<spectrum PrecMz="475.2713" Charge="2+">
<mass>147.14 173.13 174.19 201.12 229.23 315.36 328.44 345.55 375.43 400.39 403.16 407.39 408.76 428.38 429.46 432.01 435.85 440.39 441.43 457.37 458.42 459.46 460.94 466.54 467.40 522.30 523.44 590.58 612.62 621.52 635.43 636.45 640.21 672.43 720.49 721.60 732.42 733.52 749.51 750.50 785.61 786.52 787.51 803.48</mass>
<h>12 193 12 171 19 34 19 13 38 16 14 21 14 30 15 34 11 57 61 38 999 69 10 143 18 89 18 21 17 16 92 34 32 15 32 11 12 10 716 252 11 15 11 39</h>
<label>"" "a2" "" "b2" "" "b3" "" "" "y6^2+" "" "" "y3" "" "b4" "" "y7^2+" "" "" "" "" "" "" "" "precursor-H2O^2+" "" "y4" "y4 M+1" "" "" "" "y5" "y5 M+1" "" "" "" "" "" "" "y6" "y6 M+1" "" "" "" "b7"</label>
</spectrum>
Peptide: SLNIDFIK (99%)
Modified residues: none
Elemental formula: C44H72N10O13
Precursor error: +0.0 ppm
Backbone bonds with an ion: 6 of 7
Observed mass: 948.528 Da
Order taken from the database: F6-I7

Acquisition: Organisms in this study: Bathymodiolus thermophilus and Bathymodiolus azoricus. The sample: material: gill tissue. Protease: trypsin. Fragment m/z values are accurate only to about 0.5.